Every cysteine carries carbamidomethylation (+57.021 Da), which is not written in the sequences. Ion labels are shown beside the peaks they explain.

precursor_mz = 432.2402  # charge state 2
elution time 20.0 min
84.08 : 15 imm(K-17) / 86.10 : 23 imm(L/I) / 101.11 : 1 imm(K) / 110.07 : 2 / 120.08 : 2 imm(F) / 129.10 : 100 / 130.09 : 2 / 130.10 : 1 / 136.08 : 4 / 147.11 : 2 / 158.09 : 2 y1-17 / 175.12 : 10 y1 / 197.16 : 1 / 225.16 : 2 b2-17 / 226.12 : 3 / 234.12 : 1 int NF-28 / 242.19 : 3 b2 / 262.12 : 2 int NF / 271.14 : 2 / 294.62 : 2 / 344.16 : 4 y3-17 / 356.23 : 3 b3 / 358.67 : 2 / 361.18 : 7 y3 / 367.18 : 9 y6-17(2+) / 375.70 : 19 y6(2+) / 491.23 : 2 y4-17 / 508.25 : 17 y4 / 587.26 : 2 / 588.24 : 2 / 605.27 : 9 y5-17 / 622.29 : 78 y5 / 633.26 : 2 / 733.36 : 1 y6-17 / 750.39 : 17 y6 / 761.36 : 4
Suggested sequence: IKNFGER
Est. probability: 0.99
Other candidates: -
Modifications: none | Chemical formula: C38H62N12O11 | Precursor mass error: -0.3 ppm | Matched intensity: 64% | Bond coverage: 5 of 6 | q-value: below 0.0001 | Order not fixed by the main ion series: G5-E6

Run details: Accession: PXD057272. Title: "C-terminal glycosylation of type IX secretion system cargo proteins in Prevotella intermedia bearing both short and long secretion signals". The material is from Prevotella intermedia ATCC 25611 = DSM 20706. The study characterises C-terminal glycosylation and signal cleavage of type IX secretion system cargo proteins in Prevotella intermedia, which carry short or long C-terminal signal domains. Membrane and outer membrane vesicle fractions were partially deglycosylated, separated by SDS-PAGE into gel segments and analysed by LC-MS/MS; culture fluid proteins below 10 kDa were analysed to locate cleavage sites. Anaerobic culture 24 h; membrane, vesicle and culture fluid fractions; partial TFMS deglycosylation; SDS-PAGE into 12 gel segments, in-gel trypsin digestion; nanoLC-MS/MS on Orbitrap Fusion Lumos with FAIMS (-25/-45 V), HCD and targeted CID. Sample conditions: strain: ATCC 25611; medium: brain-heart infusion and tryptic soy broth with hemin, vitamin K and cysteine; time: 24 h growth. The peptides come from proteins digested with trypsin. For these measurements the instrument was Orbitrap Fusion Lumos.